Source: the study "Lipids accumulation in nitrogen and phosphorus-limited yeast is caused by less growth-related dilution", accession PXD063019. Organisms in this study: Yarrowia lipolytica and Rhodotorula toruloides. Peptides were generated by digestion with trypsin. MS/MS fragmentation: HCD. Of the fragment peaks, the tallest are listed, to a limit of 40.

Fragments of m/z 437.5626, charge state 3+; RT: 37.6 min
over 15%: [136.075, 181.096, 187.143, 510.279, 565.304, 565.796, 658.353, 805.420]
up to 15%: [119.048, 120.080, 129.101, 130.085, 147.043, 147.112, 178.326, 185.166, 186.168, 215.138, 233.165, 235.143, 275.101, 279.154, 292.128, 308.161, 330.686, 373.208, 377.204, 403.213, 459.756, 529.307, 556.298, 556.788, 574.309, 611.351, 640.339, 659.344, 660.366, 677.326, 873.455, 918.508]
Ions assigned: 147.112 y1, 373.208 y3, 529.307 y4, 658.353 y5, 805.420 y6, 403.213 y6^2+, 918.508 y7, 459.756 y7^2+, 510.279 y8^2+, 574.309 y9^2+, 292.128 b2, 129.101 y1-H2O, 130.085 y1-NH3, 640.339 y5-H2O, 565.304 y9-H2O^2+, 565.796 y9-NH3^2+, 275.101 b2-NH3, 187.143 internal TL-CO, 215.138 internal TL, 120.080 imm(F), 136.075 imm(Y)
Likeliest peptide: YQTLFERPEK
Posterior probability: 0.99
Chemical formula: C60H91N15O18; Precursor error: -0.5 ppm; Share of listed intensity explained: 76%; Cleavages seen: 8 of 9